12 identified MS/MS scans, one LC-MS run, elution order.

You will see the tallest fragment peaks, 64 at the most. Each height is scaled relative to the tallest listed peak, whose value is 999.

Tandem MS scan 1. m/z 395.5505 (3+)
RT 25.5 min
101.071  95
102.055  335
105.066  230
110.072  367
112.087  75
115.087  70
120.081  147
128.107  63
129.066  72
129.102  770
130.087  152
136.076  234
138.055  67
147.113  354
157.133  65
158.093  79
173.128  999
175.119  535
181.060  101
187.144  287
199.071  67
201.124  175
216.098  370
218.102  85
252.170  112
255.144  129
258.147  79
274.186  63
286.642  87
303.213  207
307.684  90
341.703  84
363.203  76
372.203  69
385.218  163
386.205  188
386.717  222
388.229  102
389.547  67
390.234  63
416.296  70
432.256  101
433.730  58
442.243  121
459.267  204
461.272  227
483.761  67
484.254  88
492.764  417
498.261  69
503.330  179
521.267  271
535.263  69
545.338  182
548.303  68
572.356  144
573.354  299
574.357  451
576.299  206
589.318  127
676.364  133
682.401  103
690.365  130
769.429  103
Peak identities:
- Imm-E, 102.055
- Imm-H, 110.072
- Imm-R-NH3, 112.087
- y1-NH3, 158.093
- a2, 173.128
- y1, 175.119
- b2, 201.124
- y2, 303.213
- y5++, 341.703
- y6++, 385.218
- precursor-H2O+++, 389.547
- y3, 432.256
- y7-NH3++, 433.730
- y7++, 442.243
- y8-H2O++, 483.761
- y8-NH3++, 484.254
- y8++, 492.764
- y4, 545.338
- y5, 682.401
- y6, 769.429
Peptide candidates: {"SLTNSHLEKR": 0.99}
Modified residues: none
Elemental formula: C49H85N17O17
Calculated mass: 1183.6309 Da
Precursor error: -1.1 ppm
Matched intensity: 38%
Bond coverage: 8 of 9
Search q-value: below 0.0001
Source protein: Sodium-coupled neutral amino acid symporter 1 (Slc38a1, Q8K2P7)

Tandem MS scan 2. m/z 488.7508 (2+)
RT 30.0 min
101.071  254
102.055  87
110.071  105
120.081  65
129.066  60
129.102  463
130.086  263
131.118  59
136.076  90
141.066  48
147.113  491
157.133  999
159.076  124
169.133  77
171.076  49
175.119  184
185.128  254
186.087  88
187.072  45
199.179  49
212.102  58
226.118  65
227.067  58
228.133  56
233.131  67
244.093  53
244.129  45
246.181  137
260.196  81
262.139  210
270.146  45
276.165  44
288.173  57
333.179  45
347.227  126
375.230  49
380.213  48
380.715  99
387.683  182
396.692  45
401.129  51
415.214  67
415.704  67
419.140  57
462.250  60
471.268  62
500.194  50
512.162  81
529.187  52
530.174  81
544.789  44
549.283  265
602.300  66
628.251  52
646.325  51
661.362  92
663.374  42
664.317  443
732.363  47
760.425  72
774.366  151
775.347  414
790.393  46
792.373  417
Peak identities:
- Imm-Q, 101.071
- y1-H2O, 129.102
- y1-NH3, 130.086
- y1, 147.113
- a2, 157.133
- b2, 185.128
- internal-QD, 244.093
- y2, 246.181
- y3, 347.227
- y7-H2O++, 387.683
- y7++, 396.692
- internal-DSDT, 419.140
- y4, 462.250
- y5, 549.283
- y6, 664.317
- y7-H2O, 774.366
- y7-NH3, 775.347
- y7, 792.373
Peptide candidates: {"ALQDSDTVK": 0.99}
Modified residues: none
Elemental formula: C40H69N11O17
Calculated mass: 975.4873 Da
Precursor error: -0.2 ppm
Matched intensity: 61%
Bond coverage: 7 of 8
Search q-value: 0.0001
Source protein: Torsin-1A-interacting protein 2 (Tor1aip2, Q8BYU6)

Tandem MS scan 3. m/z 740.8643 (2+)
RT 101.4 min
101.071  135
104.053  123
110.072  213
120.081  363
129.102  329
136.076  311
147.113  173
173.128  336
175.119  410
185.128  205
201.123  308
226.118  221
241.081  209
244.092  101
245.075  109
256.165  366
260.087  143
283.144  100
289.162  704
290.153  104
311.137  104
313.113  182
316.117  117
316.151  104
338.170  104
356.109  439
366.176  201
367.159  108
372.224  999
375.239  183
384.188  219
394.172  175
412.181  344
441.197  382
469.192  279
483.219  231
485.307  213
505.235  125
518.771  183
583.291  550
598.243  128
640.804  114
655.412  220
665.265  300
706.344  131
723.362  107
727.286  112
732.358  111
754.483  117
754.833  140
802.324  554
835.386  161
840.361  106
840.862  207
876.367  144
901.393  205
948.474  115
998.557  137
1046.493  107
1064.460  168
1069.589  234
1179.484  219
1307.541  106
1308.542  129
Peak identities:
- Imm-M, 104.053
- Imm-F, 120.081
- a2, 173.128
- y1, 175.119
- b2, 201.123
- b3, 316.151
- y8++, 518.771
- y9++, 583.291
- y10++, 640.804
- y5-NH3, 706.344
- y5, 723.362
- precursor-NH3++, 732.358
- y6-NH3, 835.386
- y7-NH3, 948.474
Peptide candidates: {"SLDEAIEFMNRR": 0.90}
Modified residues: none
Elemental formula: C62H101N19O21S
Calculated mass: 1479.7140 Da
Precursor error: +0.0 ppm
Matched intensity: 22%
Bond coverage: 5 of 11
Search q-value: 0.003
Source protein: Aldehyde dehydrogenase family 3 member B1 (Aldh3b1, Q80VQ0)

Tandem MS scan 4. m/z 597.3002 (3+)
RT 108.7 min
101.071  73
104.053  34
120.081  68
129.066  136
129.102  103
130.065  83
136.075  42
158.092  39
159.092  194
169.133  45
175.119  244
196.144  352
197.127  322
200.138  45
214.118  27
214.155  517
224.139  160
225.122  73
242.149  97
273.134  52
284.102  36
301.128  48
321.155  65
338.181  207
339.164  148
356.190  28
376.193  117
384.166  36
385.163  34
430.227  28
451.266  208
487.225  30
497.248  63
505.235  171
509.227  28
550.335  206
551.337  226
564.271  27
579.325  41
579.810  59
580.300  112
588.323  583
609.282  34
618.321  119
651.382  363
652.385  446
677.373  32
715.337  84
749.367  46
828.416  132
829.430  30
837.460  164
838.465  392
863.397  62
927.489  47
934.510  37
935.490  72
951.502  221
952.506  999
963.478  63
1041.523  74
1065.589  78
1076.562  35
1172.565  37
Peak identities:
- Imm-M, 104.053
- y1-NH3, 158.092
- y1, 175.119
- a2, 200.138
- y4, 376.193
- y5-H2O, 487.225
- y5, 505.235
- y6, 618.321
- b6, 715.337
- y7, 749.367
- b7, 828.416
- y15-H2O++, 829.430
- y8, 863.397
- b8, 927.489
- b9, 1041.523
- b10, 1172.565
Peptide candidates: {"NIDRSEIVNMLEGSGR": 0.90}
Modified residues: none
Elemental formula: C72H124N24O27S
Calculated mass: 1788.8788 Da
Precursor error: -0.0 ppm
Matched intensity: 15%
Bond coverage: 8 of 15
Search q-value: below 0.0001
Source protein: Ankyrin-1 (Ank1, Q02357)
Probable second peptide in the scan: QINWTVLYR [z=2] - b2 242.149, y2 338.181, b3 356.190, y3 451.266, y4 550.335, y5 651.382, y6 837.460, y7 951.502

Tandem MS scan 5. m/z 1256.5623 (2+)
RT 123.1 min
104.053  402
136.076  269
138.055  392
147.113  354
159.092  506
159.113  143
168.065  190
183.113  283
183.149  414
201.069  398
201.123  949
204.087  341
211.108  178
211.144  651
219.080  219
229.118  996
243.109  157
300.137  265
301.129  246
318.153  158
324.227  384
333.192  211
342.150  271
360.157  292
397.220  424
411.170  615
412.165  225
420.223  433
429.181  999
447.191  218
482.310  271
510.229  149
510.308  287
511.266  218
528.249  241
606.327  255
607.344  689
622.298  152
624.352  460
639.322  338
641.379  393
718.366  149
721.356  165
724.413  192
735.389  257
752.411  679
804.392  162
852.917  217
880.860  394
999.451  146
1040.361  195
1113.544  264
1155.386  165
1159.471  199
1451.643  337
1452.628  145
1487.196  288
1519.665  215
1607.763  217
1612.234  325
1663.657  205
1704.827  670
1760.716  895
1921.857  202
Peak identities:
- Imm-Y, 136.076
- y1, 147.113
- Imm-W, 159.092
- a2, 183.149
- b2, 211.144
- b3, 324.227
- y2, 333.192
- internal-PIW, 397.220
- y3, 420.223
- a4, 482.310
- b4, 510.308
- internal-PIWN, 511.266
- y5, 606.327
- b5, 624.352
- internal-PIWNQ, 639.322
- y6, 721.356
- a6, 724.413
- b6-NH3, 735.389
- b6, 752.411
- y14++, 880.860
- y8, 999.451
- y9, 1159.471
- y13, 1663.657
- y14, 1760.716
Peptide candidates: {"LPIWNQPPDEYC(+57.02)YDDSVSWK": 0.99}
Modified residues: carbamidomethylation on C12
Elemental formula: C115H158N26O36S
Calculated mass: 2511.1053 Da
Precursor error: +1.9 ppm
Matched intensity: 40%
Bond coverage: 13 of 19
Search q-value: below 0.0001
Source protein: Ammonium transporter Rh type A (Rhag, Q9QUT0)
Probable second peptide in the scan: EVMSVSYASTNLEWLHGC(+57.02)PPPYHTFEEPTYVK [z=3] - b2 229.118, b3 360.157, b4 447.191, y5 607.344, y9 1113.544, y14 1704.827

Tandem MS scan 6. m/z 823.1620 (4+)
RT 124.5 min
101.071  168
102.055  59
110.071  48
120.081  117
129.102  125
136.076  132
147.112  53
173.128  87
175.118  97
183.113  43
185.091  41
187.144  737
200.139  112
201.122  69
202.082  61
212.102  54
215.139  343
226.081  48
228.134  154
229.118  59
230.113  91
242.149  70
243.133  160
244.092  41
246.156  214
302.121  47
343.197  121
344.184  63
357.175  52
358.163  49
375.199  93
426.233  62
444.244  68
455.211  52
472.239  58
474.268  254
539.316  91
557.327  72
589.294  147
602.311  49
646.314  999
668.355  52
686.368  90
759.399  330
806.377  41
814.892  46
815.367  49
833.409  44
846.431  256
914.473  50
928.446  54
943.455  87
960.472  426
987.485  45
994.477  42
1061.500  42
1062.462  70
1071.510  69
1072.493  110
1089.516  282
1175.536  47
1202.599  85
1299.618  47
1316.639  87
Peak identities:
- Imm-Q, 101.071
- Imm-E, 102.055
- internal-SL-CO, 173.128
- y1, 175.118
- internal-SL-H2O, 183.113
- a2, 187.144
- internal-NI-CO, 200.139
- internal-SL, 201.122
- internal-NS, 202.082
- internal-QT-H2O, 212.102
- b2, 215.139
- internal-EN-H2O, 226.081
- internal-NI, 228.134
- internal-ID, 229.118
- internal-QT, 230.113
- internal-LQ, 242.149
- internal-LE, 243.133
- internal-EN, 244.092
- y2, 246.156
- b3, 343.197
- internal-TLE, 344.184
- internal-NLE, 357.175
- internal-EID, 358.163
- y3, 375.199
- b4-H2O, 426.233
- b4, 444.244
- internal-QTLE, 472.239
- y4, 474.268
- b5-H2O, 539.316
- b5, 557.327
- y5, 589.294
- y6, 646.314
- b6-H2O, 668.355
- b6, 686.368
- y7, 759.399
- y8, 846.431
- b8, 914.473
- y9-NH3, 943.455
- y9, 960.472
- b17++, 987.485
- y10-H2O, 1071.510
- y10-NH3, 1072.493
- y10, 1089.516
- y11, 1202.599
- y12-NH3, 1299.618
- y12, 1316.639
Peptide candidates: {"TLQTLEIDLDSM(+15.99)KNQNINLENSLGDVEAR": 0.99}
Modified residues: oxidation on M12
Elemental formula: C136H229N39O53S
Calculated mass: 3288.6144 Da
Precursor error: +1.4 ppm
Matched intensity: 86%
Bond coverage: 18 of 28
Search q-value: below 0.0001
Source protein: Keratin, type I cytoskeletal 18 (Krt18, P05784)

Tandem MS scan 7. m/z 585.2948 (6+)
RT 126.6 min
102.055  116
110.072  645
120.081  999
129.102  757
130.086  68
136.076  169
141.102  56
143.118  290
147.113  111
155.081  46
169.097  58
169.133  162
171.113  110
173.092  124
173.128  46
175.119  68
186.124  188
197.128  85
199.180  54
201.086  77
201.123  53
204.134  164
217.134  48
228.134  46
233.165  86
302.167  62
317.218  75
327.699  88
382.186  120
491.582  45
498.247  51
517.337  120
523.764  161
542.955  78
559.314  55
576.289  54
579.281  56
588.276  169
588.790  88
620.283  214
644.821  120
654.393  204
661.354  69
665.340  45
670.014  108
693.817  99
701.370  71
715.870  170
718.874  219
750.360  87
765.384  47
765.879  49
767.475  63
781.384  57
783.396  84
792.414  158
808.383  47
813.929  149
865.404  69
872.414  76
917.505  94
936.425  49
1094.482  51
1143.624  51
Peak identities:
- Imm-E, 102.055
- Imm-H, 110.072
- b3-H2O++, 120.081
- y1-H2O, 129.102
- y1-NH3, 130.086
- internal-LG-CO, 143.118
- y1, 147.113
- b2-NH3, 169.097
- internal-PV-CO, 169.133
- internal-LG, 171.113
- internal-AE-CO, 173.092
- internal-SL-CO, 173.128
- b2, 186.124
- internal-PV, 197.128
- internal-AE, 201.086
- internal-SL, 201.123
- y2, 204.134
- y3, 317.218
- y6++, 327.699
- internal-PFH, 382.186
- y5, 517.337
- y15+++, 542.955
- b11++, 620.283
- y6, 654.393
- internal-PFHPVS, 665.340
- y18+++, 670.014
- b12++, 693.817
- y13++, 715.870
- b13++, 750.360
- y7, 767.475
- y15++, 813.929
- b15++, 872.414
- y10, 1143.624
Peptide candidates: {"GKAESDEEKQHFIPFHPVSAENDFLHSLLGK": 0.90}
Modified residues: none
Elemental formula: C158H236N42O49
Calculated mass: 3505.7266 Da
Precursor error: -0.4 ppm
Matched intensity: 70%
Bond coverage: 14 of 30
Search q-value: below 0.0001
Source protein: Dedicator of cytokinesis protein 2 (Dock2, Q8C3J5)

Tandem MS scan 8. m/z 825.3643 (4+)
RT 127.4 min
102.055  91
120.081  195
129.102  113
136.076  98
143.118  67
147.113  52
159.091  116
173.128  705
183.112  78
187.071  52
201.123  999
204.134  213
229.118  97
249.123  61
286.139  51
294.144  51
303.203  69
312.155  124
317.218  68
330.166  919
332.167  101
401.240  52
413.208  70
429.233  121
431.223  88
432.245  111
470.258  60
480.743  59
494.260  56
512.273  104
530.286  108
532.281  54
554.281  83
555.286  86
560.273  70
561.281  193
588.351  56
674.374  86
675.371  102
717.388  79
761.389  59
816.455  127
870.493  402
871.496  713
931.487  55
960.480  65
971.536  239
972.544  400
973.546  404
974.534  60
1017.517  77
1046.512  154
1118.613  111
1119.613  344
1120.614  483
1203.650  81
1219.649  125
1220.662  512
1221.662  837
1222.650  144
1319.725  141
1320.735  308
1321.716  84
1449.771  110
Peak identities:
- Imm-E, 102.055
- Imm-F, 120.081
- y1-H2O, 129.102
- Imm-Y, 136.076
- y1, 147.113
- Imm-W, 159.091
- y2, 204.134
- y3, 303.203
- y5, 588.351
- y6, 717.388
- y7, 816.455
- y8, 931.487
- y9, 1046.512
Peptide candidates: {"GGAFDGTM(+15.99)NGPFGHGYGEGAGEGIDDVEWVVGK": 0.90}
Modified residues: oxidation on M8
Elemental formula: C144H204N38O50S
Calculated mass: 3297.4309 Da
Precursor error: -0.9 ppm
Matched intensity: 12%
Bond coverage: 8 of 32
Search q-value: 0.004
Source protein: EH domain-containing protein 1 (Ehd1, Q9WVK4)
Probable second peptide in the scan: SLEVTFTPVIEDIGK [z=2] - b2 201.123, y3 317.218, b3 330.166, b4 429.233, y4 432.245, y6 674.374, y8 870.493, y9 971.536, y10 1118.613, y11 1219.649

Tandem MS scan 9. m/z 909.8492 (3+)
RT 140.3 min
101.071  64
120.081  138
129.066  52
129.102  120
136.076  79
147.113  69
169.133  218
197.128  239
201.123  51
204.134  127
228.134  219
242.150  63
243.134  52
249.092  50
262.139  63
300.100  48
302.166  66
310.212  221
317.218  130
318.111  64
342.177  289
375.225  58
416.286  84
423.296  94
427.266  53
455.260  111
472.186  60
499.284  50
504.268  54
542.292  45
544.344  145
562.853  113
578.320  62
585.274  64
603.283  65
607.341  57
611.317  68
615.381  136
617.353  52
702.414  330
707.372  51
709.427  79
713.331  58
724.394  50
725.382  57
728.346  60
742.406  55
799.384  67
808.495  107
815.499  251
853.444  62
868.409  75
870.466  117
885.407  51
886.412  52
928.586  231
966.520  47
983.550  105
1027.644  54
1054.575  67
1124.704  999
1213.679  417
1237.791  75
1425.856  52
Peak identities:
- Imm-Q, 101.071
- internal-AG, 129.066
- y1-H2O, 129.102
- y1, 147.113
- internal-PV-CO, 169.133
- internal-PV, 197.128
- internal-LS, 201.123
- y2, 204.134
- b2, 228.134
- internal-IQ, 242.150
- internal-LPV, 310.212
- y3, 317.218
- b3, 342.177
- y4, 416.286
- internal-LPVL, 423.296
- a4, 427.266
- b4, 455.260
- b5, 542.292
- y6, 544.344
- y12++, 562.853
- b6-H2O, 611.317
- y7, 615.381
- y8, 702.414
- b7-H2O, 724.394
- b7-NH3, 725.382
- b7, 742.406
- y9, 815.499
- b8-NH3, 853.444
- b8, 870.466
- y10, 928.586
- b9-NH3, 966.520
- b9, 983.550
- y11, 1027.644
- b10, 1054.575
- y12, 1124.704
- y13, 1237.791
- y15, 1425.856
Peptide candidates: {"INNLSSIQIATM(+15.99)STLPVLISAGAVLGK": 0.99}
Modified residues: oxidation on M12
Elemental formula: C120H211N31O38S
Calculated mass: 2726.5252 Da
Precursor error: +0.2 ppm
Matched intensity: 72%
Bond coverage: 21 of 26
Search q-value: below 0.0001
Source protein: Blood group Rh(D) polypeptide (Rhd, Q8CF94)
Probable second peptide in the scan: EHEAFLASLAGAQEDFNYLLELDK [z=3] - y2 262.139, y3 375.225, y4 504.268, y5 617.353, b8 885.407

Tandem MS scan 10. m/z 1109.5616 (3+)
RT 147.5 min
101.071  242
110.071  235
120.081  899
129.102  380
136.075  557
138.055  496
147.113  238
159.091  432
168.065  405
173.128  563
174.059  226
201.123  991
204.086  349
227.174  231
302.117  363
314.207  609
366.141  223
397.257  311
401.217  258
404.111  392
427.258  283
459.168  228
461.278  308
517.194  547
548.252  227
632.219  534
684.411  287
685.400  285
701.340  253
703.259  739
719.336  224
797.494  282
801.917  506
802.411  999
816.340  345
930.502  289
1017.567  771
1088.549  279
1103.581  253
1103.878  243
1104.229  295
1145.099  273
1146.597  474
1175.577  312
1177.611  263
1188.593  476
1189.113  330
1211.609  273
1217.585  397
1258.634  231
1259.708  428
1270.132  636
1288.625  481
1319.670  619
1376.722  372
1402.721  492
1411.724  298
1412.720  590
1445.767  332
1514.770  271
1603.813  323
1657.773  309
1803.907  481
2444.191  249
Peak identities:
- Imm-H, 110.071
- Imm-F, 120.081
- y1-H2O, 129.102
- Imm-Y, 136.075
- y1, 147.113
- Imm-W, 159.091
- a2, 173.128
- b2, 201.123
- b3, 314.207
- y3, 397.257
- b4, 461.278
- y6, 684.411
- y7, 797.494
- y9, 1017.567
- precursor-H2O+++, 1103.581
- precursor-NH3+++, 1103.878
- y10, 1146.597
- y22++, 1175.577
- y11, 1259.708
- y12, 1445.767
- y16, 1803.907
Peptide candidates: {"SIIFASWTAGDFGAVGATEWLEGYLSSLHLK": 0.90}
Modified residues: none
Elemental formula: C156H228N36O45
Calculated mass: 3325.6659 Da
Precursor error: -0.9 ppm
Matched intensity: 37%
Bond coverage: 13 of 30
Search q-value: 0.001
Source protein: Transferrin receptor protein 1 (Tfrc, Q62351)

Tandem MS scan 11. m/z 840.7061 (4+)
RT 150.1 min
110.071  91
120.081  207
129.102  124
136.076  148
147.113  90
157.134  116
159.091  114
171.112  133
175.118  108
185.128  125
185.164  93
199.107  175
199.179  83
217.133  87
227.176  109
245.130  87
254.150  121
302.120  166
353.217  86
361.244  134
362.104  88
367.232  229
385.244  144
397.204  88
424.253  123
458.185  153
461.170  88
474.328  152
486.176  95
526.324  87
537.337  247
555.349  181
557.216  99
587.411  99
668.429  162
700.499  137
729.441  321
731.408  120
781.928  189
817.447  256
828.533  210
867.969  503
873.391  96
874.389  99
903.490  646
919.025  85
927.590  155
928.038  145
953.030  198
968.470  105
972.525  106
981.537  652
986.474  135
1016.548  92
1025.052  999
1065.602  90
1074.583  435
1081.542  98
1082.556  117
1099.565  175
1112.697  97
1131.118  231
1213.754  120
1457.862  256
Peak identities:
- Imm-H, 110.071
- Imm-W, 159.091
- internal-VA, 171.112
- y1, 175.118
- internal-LL-CO, 199.179
- internal-LL, 227.176
- b4-NH3, 486.176
- b5-NH3, 557.216
- y13++, 731.408
- y14++, 781.928
- y15++, 817.447
- y16++, 867.969
- b8, 873.391
- b8 iso1, 874.389
- y17++, 903.490
- y18++, 953.030
- b9-H2O, 968.470
- y19-H2O++, 972.525
- y19++, 981.537
- b9, 986.474
- y20-NH3++, 1016.548
- y20++, 1025.052
- y21++, 1074.583
- b10-H2O, 1081.542
- b10, 1099.565
- y22++, 1131.118
Peptide candidates: {"QMGWALADLLLVSGVATATTLAWHRVSPPAAR": 0.90}
Modified residues: none
Elemental formula: C152H243N43O41S
Calculated mass: 3358.7972 Da
Precursor error: -0.6 ppm
Matched intensity: 53%
Bond coverage: 13 of 31
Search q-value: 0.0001
Source protein: Translocator protein (Tspo, P50637)
Probable second peptide in the scan: ALSLLGLPTPTPFTNAVQLLLTLK [z=3] - y1 147.113, b2 185.128, y3 361.244, b4 385.244, y4 474.328, b6 555.349, y5 587.411, b7 668.429, y6 700.499, y10 1112.697, y11 1213.754, y13 1457.862

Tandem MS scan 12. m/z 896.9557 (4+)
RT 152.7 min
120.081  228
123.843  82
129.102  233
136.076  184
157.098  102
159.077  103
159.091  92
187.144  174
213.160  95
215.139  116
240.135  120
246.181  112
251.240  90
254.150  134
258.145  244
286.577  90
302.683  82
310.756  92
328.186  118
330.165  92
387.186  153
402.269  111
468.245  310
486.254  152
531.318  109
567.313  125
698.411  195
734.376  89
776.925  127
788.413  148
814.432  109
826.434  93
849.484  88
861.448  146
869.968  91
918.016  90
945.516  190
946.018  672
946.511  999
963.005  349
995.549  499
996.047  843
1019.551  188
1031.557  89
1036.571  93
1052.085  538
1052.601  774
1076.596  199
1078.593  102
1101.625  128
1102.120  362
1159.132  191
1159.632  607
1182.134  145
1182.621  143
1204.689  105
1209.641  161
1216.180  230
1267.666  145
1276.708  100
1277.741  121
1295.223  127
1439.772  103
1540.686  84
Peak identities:
- Imm-F, 120.081
- Imm-Y, 136.076
- y13++, 776.925
- y21+++, 788.413
- y22+++, 826.434
- y15-NH3++, 861.448
- y15++, 869.968
- y17++, 963.005
- y18++, 1019.551
- y21++, 1182.134
- y10, 1209.641
- y23++, 1267.666
- y12, 1439.772
Peptide candidates: {"GDDYTATLTLGNPDLIGESVIMVAHFLQSITHR": 0.90}
Modified residues: none
Elemental formula: C158H250N42O51S
Calculated mass: 3583.7981 Da
Precursor error: -1.2 ppm
Matched intensity: 16%
Bond coverage: 9 of 32
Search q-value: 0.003
Source protein: Mitochondrial import receptor subunit TOM40B (Tomm40l, Q9CZR3)

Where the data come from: Organism(s): Mus musculus. The sample: genotype: wild type; material: spleen; extract: integral membrane fraction (carbonate-extracted); time: adult. The protein sample was treated with trypsin for digestion.